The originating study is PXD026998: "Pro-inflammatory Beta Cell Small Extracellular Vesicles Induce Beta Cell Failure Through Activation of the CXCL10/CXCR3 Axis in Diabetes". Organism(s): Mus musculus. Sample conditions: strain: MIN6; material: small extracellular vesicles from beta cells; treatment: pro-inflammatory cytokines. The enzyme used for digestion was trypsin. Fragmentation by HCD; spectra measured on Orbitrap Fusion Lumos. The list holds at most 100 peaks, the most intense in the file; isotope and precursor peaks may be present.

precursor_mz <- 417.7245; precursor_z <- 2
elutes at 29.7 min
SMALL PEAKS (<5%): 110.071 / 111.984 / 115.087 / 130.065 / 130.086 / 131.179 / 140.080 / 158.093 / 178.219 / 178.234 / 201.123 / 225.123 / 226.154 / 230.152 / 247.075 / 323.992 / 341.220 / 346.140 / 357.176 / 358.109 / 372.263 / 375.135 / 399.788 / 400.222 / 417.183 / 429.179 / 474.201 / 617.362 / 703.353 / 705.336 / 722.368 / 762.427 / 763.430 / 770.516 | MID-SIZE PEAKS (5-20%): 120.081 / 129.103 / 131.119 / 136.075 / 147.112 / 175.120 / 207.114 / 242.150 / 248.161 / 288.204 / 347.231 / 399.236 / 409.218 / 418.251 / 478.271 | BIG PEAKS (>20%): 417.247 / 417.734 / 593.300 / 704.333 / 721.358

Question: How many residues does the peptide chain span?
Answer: Residues: 7.

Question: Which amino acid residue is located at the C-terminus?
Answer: Residue: lysine (K).

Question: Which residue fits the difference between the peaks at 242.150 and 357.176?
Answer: Spacing 115.026 -> aspartate (D), residue mass 115.027.

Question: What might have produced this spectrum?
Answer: LQDMVTK
Certainty: 0.99

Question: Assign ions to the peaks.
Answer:
  147.112 y1 +K
  248.161 y2 +T
  347.231 y3 +V
  478.271 y4 +M
  593.300 y5 +D
  721.358 y6 +Q
  242.150 b2 +LQ
  357.176 b3 +D
  129.103 y1-H2O
  130.086 y1-NH3
  230.152 y2-H2O
  703.353 y6-H2O
  704.333 y6-NH3
  225.123 b2-NH3
  409.218 p-NH3++
  201.123 VT internal
  247.075 DM internal
  375.135 QDM internal
  474.201 QDMV internal
  705.336 y6-NH3 13C
  722.368 y6 13C

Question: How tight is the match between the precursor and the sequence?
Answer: The error is +3.3 ppm, given a calculated m/z of 417.7231.

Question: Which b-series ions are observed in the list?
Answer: b2 and b3.